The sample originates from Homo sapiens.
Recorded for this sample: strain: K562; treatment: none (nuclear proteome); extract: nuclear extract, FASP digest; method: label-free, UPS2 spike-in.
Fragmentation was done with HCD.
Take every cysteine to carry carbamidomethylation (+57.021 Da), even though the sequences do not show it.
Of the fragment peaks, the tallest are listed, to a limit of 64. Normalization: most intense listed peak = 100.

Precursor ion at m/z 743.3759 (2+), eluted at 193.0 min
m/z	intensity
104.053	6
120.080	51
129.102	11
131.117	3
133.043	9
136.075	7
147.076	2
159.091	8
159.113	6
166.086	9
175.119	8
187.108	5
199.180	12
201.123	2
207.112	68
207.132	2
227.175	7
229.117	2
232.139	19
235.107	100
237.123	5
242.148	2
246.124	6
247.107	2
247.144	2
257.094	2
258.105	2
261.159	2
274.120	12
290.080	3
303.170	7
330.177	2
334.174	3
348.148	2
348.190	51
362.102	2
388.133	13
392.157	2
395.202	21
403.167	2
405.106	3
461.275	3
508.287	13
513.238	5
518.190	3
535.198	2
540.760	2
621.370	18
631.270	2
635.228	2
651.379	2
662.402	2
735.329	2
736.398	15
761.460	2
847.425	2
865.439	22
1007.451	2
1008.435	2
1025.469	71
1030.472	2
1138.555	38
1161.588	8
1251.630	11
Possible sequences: {"SFLLCEDLLYGR": 0.99}
Intensity explained: 82% | Organism: Homo sapiens | Neutral mass: 1484.737 Da | Order not fixed by the main ion series: S1-F2
Peak assignments:
104.053	6	n/a
120.080	51	F immonium
129.102	11	n/a
131.117	3	n/a
133.043	9	C(cam) immonium
136.075	7	Y immonium
147.076	2	n/a
159.091	8	n/a
159.113	6	n/a
166.086	9	n/a
175.119	8	y1+
187.108	5	n/a
199.180	12	int LL-CO
201.123	2	int DL-CO
207.112	68	a2+
207.132	2	n/a
227.175	7	int LL
229.117	2	int DL
232.139	19	y2+
235.107	100	b2+
237.123	5	n/a
242.148	2	n/a
246.124	6	n/a
247.107	2	n/a
247.144	2	n/a
257.094	2	n/a
258.105	2	n/a
261.159	2	int FL
274.120	12	int LC
290.080	3	int CE
303.170	7	n/a
330.177	2	b3-H2O+
334.174	3	int LYG
348.148	2	n/a
348.190	51	b3+
362.102	2	n/a
388.133	13	n/a
392.157	2	n/a
395.202	21	y3+
403.167	2	n/a
405.106	3	int CED
461.275	3	b4+
508.287	13	y4+
513.238	5	y8++
518.190	3	int LCED
535.198	2	n/a
540.760	2	n/a
621.370	18	y5+
631.270	2	n/a
635.228	2	n/a
651.379	2	n/a
662.402	2	n/a
735.329	2	n/a
736.398	15	y6+
761.460	2	n/a
847.425	2	y7-H2O+
865.439	22	y7+
1007.451	2	y8-H2O+
1008.435	2	y8-NH3+
1025.469	71	y8+
1030.472	2	n/a
1138.555	38	y9+
1161.588	8	n/a
1251.630	11	y10+